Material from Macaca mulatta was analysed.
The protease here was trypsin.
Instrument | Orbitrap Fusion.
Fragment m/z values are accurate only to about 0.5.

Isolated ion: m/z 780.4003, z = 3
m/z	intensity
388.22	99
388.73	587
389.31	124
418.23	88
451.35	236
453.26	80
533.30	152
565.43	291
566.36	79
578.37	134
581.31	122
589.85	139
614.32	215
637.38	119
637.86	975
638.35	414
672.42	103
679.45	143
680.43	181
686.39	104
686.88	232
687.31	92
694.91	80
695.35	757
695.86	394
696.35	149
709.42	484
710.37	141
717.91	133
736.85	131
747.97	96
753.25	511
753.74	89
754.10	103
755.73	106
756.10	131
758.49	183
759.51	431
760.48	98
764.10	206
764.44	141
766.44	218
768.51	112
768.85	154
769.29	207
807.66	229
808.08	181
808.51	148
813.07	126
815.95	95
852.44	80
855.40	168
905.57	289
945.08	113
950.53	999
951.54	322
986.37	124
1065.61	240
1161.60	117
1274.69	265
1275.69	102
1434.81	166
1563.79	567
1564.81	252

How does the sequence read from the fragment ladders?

The 3+ precursor ion, m/z 780.4003, has neutral mass 2338.179 Da.

y ladder, starting at 19.018 for water plus a proton, read from the C-terminus:
y1 451.35: +432.33 = K(+304.21)
y2 565.43: +114.08 = N
y3 679.45: +114.02 = N
y5 905.57: +226.12 = a gap that may be E + P, or L/I + L/I (this step gives no order)
y6 1065.61: +160.04 = C(+57.02)
How far from the last y ion to MH+? 1273.58 = a gap, left open

b series, reading in from the N-terminus, initial value a proton (1.007):
b1 418.23: +417.22 = L/I with the terminal +304.21
b2 578.37: +160.14 = C(+57.02)
b3 709.42: +131.05 = M
b4 766.44: +57.02 = G
b6 950.53: +184.09 = a gap that may be A + L/I, or P + S (this step gives no order)
b8 1161.60: +211.07 = a gap that may be N + P (this step gives no order)
b9 1274.69: +113.09 = L/I
b10 1434.81: +160.12 = C(+57.02)
b11 1563.79: +128.98 = E

Between the cleavages of b 1563.79 and y 679.45, by the precursor mass: 96.95 = P

Putting the steps together: (+304.21)-LC(+57.02)MG[184.09 Da][211.07 Da]LC(+57.02)EPNNK(+304.21). This is not a full sequence. Read L as L or I.

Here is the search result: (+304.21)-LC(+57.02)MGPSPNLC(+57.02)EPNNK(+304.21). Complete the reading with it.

184.09: PS, 184.085 by calculation
211.07: PN, 211.096 by calculation
Whole peptide: calculated 2338.173 Da, measured 2338.179.

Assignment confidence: very strong, 99%
Identified fragments: {"y4^2+": 388.73, "b1": 418.23, "y1": 451.35, "y5^2+": 453.26, "y6^2+": 533.30, "y2": 565.43, "y2 isotope": 566.36, "b2": 578.37, "y7^2+": 589.85, "b9^2+": 637.86, "y3": 679.45, "y9-18^2+": 686.39, "y9^2+": 695.35, "b3": 709.42, "b3 isotope": 710.37, "b10^2+": 717.91, "y4-18": 758.49, "y4-17": 759.51, "y4-17 isotope": 760.48, "b4": 766.44, "y12^2+": 815.95, "y5": 905.57, "b14^2+": 945.08, "b6": 950.53, "b6 isotope": 951.54, "y6": 1065.61, "b8": 1161.60, "b9": 1274.69, "b9 isotope": 1275.69, "b10": 1434.81, "b11": 1563.79, "b11 isotope": 1564.81}